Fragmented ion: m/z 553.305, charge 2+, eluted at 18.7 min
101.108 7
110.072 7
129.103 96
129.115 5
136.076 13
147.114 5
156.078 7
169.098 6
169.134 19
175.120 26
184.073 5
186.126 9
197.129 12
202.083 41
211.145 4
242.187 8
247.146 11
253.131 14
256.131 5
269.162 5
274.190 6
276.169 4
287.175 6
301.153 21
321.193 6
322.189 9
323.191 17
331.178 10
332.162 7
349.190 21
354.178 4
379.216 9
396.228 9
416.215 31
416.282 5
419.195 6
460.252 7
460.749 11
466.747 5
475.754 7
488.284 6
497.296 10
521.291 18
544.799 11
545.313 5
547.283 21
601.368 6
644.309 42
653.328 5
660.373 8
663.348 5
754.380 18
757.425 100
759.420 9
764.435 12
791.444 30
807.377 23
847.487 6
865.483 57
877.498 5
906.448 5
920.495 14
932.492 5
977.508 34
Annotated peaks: 175.12 is y(1); 460.25 is y(4); 547.28 is y(5); 660.37 is y(6); 757.43 is y(7); 379.22 is y(7)²⁺; 920.50 is y(8); 460.75 is y(8)²⁺; 977.51 is y(9); 186.13 is b(2); 349.19 is b(3); 169.10 is b(2)-NH3; 331.18 is b(3)-H2O; 332.16 is b(3)-NH3; 101.11 is a(1); 321.19 is a(3); 544.80 is precursor-NH3²⁺; 129.12 is imm(R); 136.08 is imm(Y)
Best candidate: KGYPISGLDR
Match probability: 0.99
Mods: none
Calculated mass: 1104.5928 Da
Intensity explained: 34%
Backbone bonds with an ion: 7 of 9
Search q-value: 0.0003
Neutral mass: 1104.595 Da
Residues the ladder does not order: G7-D9

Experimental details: In terms of species, the sample is from Desulfofundulus sp. TPOSR. Digestion of the proteins employed trypsin. The instrument was Orbitrap Exploris 480, and the fragmentation method was HCD.